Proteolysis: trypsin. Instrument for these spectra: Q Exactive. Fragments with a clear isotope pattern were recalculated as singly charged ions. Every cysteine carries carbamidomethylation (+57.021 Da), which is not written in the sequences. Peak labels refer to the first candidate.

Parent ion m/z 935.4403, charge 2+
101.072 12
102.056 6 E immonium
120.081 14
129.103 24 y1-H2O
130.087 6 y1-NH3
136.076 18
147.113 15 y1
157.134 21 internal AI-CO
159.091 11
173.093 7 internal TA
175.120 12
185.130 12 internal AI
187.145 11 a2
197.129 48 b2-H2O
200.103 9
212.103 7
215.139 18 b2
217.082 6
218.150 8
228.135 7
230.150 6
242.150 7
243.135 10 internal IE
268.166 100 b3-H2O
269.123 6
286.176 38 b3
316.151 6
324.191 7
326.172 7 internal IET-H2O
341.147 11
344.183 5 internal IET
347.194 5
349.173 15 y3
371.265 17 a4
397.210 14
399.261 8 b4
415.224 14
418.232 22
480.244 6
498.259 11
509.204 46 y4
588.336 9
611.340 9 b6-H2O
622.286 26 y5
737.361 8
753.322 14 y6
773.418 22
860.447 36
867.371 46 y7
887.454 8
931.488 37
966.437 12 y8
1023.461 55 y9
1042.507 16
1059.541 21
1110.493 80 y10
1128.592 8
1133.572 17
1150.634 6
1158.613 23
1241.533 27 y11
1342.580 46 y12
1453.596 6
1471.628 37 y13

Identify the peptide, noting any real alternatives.
LTAIETMSGVNMLCSDK
Est. probability: 99%
Also possible: none